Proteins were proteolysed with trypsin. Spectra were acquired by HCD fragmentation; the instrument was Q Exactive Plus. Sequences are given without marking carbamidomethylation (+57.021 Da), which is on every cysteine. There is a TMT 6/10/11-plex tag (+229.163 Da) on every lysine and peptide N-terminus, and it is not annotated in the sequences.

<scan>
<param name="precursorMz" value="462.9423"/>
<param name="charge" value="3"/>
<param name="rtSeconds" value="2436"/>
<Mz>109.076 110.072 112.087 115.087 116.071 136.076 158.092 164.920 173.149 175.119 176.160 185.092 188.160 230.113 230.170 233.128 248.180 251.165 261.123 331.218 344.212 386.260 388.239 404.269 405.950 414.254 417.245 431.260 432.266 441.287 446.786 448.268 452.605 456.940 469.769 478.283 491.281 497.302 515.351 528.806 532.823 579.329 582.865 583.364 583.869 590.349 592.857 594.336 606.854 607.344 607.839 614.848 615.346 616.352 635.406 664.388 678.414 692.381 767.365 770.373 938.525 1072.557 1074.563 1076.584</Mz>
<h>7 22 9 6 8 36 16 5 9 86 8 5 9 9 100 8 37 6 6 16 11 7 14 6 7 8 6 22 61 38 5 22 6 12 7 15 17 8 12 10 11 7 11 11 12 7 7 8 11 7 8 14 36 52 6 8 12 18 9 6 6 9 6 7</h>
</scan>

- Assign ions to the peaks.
  175.119 y1 +R
478.283 y5(2+)
528.806 y6(2+) +T
331.218 b1 +T
432.266 b2 +T
692.381 b4 +PY
606.854 b6(2+) +YK
158.092 y1-NH3
515.351 y2-NH3
678.414 y3-NH3
938.525 y5-NH3
469.769 y5-NH3(2+)
414.254 b2-H2O
404.269 a2
664.388 a4
456.940 p-H2O(3+)
112.087 R-NH3 immonium
136.076 Y immonium
230.170 intact tag

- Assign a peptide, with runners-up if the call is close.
  TTPYYKR
How sure: 95%

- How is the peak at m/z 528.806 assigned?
  Peak at m/z 528.806, assigned y6(2+): the last 6 residues (TPYYKR), charge 2+.

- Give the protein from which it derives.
  Pre-mRNA-splicing factor RBM22 (Rbm22, Q8BHS3), residues 153 to 159.

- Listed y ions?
  y1, y5 and y6.